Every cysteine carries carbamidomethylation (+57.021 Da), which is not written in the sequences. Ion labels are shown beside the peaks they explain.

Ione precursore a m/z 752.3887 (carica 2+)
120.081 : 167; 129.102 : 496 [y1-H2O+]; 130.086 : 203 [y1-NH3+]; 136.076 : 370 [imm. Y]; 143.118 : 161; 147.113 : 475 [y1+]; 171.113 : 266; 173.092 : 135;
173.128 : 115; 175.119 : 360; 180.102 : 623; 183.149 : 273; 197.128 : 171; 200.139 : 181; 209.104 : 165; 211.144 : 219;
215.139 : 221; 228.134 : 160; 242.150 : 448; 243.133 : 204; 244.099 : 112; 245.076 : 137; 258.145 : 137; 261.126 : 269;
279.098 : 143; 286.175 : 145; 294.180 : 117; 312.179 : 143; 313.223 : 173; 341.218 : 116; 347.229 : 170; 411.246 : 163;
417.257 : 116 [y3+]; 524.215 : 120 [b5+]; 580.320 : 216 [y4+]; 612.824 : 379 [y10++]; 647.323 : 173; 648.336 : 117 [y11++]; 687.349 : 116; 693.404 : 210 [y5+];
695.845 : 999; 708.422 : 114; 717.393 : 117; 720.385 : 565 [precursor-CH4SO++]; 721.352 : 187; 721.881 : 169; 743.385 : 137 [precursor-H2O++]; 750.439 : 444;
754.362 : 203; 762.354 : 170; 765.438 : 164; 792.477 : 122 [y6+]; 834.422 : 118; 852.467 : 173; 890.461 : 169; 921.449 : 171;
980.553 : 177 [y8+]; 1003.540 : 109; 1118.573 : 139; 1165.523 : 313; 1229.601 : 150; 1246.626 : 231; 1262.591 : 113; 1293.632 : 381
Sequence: [-17.0265]-QPAPM[+15.9949]STVLYNRK
ID confidence: confident, 99%
Modifications: cyclisation to pyroglutamate on the N-terminus and oxidation on M5 | Formula: C66H106N18O20S | Calculated monoisotopic mass: 1502.7551 Da | Backbone bonds with an ion: 8 of 12 | Protein match: NudC domain-containing protein 1 (NUDCD1, Q96RS6) | Neutral mass: 1502.763 Da

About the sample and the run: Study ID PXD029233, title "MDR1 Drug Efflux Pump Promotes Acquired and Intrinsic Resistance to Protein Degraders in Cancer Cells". Sample species: Homo sapiens. Protein digestion was performed with trypsin. How were the ions fragmented? By HCD.